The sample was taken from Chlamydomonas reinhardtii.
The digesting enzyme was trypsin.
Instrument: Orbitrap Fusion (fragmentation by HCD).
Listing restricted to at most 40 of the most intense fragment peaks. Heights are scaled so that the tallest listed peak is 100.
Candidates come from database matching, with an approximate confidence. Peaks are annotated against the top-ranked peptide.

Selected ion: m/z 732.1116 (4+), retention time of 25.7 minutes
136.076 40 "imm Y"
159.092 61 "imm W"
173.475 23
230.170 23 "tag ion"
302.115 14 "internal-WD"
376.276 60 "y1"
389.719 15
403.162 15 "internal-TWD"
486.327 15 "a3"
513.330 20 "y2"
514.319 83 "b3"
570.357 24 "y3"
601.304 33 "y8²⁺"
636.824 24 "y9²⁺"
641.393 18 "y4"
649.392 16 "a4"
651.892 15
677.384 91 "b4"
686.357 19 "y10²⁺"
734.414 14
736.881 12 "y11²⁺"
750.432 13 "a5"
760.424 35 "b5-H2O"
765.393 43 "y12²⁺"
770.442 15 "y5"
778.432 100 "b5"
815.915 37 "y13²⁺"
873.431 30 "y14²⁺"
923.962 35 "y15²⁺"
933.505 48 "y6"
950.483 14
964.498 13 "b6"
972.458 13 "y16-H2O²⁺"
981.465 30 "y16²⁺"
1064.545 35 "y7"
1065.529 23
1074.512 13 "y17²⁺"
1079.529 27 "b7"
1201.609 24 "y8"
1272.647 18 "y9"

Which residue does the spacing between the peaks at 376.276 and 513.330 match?
The spacing comes out at 137.054. That corresponds to histidine (H), residue mass 137.059.

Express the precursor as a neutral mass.
Applying (m/z − 1.00728) × 4 yields 2924.417 Da.

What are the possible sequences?
[TMT6plex]-GNLYTWDTDTGTVAHMYEAGHK[TMT6plex] (confident)

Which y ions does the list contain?
y1, y2, y3, y4, y5, y6, y7, y8, y9, y10, y11, y12, y13, y14, y15, y16 and y17.